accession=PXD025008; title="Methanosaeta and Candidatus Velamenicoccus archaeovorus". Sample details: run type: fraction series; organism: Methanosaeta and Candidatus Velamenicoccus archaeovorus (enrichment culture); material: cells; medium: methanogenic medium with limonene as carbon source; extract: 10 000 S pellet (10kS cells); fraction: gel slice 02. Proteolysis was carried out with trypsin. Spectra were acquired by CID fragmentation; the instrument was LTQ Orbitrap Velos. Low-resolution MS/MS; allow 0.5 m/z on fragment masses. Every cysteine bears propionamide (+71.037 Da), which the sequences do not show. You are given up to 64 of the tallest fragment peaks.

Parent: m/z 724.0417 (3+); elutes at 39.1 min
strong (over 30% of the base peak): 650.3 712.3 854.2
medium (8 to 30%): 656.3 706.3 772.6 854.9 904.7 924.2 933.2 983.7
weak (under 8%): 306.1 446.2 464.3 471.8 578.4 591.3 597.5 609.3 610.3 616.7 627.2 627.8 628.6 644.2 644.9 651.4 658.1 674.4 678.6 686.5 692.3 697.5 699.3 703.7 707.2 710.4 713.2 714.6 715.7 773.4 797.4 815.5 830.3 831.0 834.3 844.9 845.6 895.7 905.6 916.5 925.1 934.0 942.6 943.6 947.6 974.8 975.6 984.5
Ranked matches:
#1 GFTGTYTSTVNVGAKPEAITR (prob. 99%)
PTMs: none | Chemical formula: C95H152N26O32 | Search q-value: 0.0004 | Neutral mass: 2169.103 Da | Residues whose order the peaks leave open: G1-F2, T7-S8, N11-K15, P16-R21
Peak identities:
m/z 306.1: b3
m/z 446.2: b5-H2O
m/z 578.4: y11^2+
m/z 609.3: b6-H2O
m/z 610.3: b6-H2O isotope
m/z 627.2: b6
m/z 627.8: y12^2+
m/z 650.3: y19-H2O^3+
m/z 656.3: y19^3+
m/z 678.6: y13^2+
m/z 686.5: y6
m/z 710.4: b7-H2O
m/z 772.6: y15^2+
m/z 854.2: y16^2+
m/z 904.7: y17^2+
m/z 924.2: y18-H2O^2+
m/z 933.2: y18^2+
m/z 983.7: y19^2+